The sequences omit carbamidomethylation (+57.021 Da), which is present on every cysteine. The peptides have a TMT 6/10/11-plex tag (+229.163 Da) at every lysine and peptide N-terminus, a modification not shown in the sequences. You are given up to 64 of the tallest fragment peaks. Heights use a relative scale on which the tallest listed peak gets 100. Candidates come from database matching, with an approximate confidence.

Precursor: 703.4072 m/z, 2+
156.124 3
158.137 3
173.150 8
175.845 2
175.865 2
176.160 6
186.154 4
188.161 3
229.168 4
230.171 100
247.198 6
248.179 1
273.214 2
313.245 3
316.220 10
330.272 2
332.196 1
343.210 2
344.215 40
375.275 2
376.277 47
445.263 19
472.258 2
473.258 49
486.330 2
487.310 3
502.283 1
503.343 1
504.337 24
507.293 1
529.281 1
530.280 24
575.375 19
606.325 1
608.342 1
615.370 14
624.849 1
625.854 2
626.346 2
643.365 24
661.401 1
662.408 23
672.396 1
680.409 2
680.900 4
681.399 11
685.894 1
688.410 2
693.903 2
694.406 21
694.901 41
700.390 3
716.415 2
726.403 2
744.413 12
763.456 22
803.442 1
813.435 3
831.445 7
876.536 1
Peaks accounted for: intact tag at 230.171; a1+ at 316.220; b1+ at 344.215; y1+ at 376.277; a2+ at 445.263; b2+ at 473.258; y2-H2O+ at 486.330; y2-NH3+ at 487.310; a3+ at 502.283; y2+ at 504.337; b3+ at 530.280; y3+ at 575.375; a4+ at 615.370; b4+ at 643.365; y4+ at 662.408; parent-H2O++ at 694.406; parent-NH3++ at 694.901; a5+ at 716.415; b5-H2O+ at 726.403; b5+ at 744.413; y5+ at 763.456; b6-H2O+ at 813.435; b6+ at 831.445; y6+ at 876.536
Putative peptide: NEGLTSAQK (prob. 0.99)
Mods: only the fixed ones
Calculated monoisotopic mass: 1404.7978 Da
Mass error: +1.4 ppm
Backbone bonds with an ion: 8 of 8
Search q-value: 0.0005
Protein match: Calcium-transporting ATPase (CHLRE_02g145100v5, A0A2K3E3U6)
Order not fixed by the main ion series: none

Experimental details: The analysed material came from Chlamydomonas reinhardtii. Experimental condition: material: extracellular vesicles from culture medium. The digest was prepared with trypsin. Note that the data were acquired on Orbitrap Fusion with HCD fragmentation.